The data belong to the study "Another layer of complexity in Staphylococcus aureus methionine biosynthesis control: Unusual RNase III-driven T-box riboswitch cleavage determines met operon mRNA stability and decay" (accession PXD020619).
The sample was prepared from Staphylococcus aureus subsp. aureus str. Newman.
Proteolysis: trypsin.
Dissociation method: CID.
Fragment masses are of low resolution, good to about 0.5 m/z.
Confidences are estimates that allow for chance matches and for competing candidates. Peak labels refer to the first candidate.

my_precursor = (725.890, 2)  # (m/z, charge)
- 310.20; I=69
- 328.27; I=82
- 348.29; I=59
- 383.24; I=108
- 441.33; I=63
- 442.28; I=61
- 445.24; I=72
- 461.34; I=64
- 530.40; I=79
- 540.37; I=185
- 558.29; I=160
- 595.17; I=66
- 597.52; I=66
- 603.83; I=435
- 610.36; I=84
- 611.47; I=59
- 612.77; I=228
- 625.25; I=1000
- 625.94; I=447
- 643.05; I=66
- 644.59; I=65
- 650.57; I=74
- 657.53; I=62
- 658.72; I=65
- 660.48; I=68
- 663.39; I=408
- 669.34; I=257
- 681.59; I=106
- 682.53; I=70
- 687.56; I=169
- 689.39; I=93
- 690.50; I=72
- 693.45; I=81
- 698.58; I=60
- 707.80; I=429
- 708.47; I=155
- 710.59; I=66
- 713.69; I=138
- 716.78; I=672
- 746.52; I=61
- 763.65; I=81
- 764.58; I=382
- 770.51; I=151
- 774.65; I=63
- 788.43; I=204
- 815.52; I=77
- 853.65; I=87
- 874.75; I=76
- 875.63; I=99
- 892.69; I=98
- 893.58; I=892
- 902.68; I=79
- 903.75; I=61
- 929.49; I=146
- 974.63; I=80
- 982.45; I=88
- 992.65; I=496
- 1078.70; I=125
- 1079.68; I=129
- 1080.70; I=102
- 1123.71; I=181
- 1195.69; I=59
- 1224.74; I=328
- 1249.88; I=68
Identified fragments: y5 (663.39), y6 (764.58), y7 (893.58), y8 (992.65), y9 (1123.71), y10 (1224.74), b3 (328.27), b5 (558.29), b6 (687.56), b7 (788.43), b10 (1195.69), y6-18 (746.52), y7-18 (875.63), y8-18 (974.63), b3-18 (310.20), b4-18 (441.33), b5-18 (540.37), b7-18 (770.51), a5 (530.40), b6-18 or y11(2+) (669.34), parent-18(2+) (716.78)
Match: LLTMVETPYFTK(+8.01) - 0.99
Formula: C62[13C]6H107N11[15N]2O19S
Calculated mass: 1449.7669 Da
Share of listed intensity explained: 47%
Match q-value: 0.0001
Source protein: Peptidase M16 family protein (NWMN_1188, A0A0H3K8A8)
Position in protein: 118-129
Protein's organism: Staphylococcus aureus
Precursor neutral mass: 1449.765 Da